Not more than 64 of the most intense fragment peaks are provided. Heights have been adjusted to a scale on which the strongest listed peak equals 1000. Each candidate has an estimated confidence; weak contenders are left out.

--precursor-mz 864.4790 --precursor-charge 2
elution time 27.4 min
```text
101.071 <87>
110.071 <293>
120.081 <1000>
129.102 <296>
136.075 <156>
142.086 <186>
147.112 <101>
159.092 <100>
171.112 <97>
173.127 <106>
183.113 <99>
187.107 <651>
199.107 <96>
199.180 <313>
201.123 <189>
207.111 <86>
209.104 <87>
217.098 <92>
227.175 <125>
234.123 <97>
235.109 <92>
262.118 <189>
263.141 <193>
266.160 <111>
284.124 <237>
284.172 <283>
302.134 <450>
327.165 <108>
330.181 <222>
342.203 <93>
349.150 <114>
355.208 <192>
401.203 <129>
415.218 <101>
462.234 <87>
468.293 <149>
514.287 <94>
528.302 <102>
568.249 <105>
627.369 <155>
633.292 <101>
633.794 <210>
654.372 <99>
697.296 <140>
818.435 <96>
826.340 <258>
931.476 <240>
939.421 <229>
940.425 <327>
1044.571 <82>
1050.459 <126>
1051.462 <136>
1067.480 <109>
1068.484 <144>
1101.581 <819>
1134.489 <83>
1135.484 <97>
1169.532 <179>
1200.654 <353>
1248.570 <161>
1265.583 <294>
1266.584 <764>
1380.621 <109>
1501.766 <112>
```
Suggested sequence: ILDK[Carboxymethyl]VGINYWLAHK
How sure: likely
Precursor neutral mass: 1726.943 Da
Fragment annotation: 110.071 -> H immonium, 129.102 -> y1-H2O, 136.075 -> Y immonium, 147.112 -> y1, 159.092 -> W immonium, 199.180 -> a2, 227.175 -> b2, 266.160 -> y2-H2O, 284.172 -> y2, 342.203 -> b3, 355.208 -> y3, 401.203 -> int. DK[Carboxymethyl]V, 415.218 -> int. LDK[Carboxymethyl], 468.293 -> y4, 514.287 -> int. LDK[Carboxymethyl]V, 528.302 -> b4, 627.369 -> b5, 654.372 -> y5, 931.476 -> y7, 1044.571 -> y8, 1101.581 -> y9, 1200.654 -> y10, 1501.766 -> y12

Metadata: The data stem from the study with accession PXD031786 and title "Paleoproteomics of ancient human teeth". The origin of the sample is Homo sapiens. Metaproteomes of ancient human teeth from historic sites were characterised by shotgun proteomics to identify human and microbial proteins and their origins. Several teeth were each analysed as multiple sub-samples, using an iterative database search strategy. Sample details: material: ancient tooth. The protease used was trypsin. Instrument for these spectra: Orbitrap Exploris 480.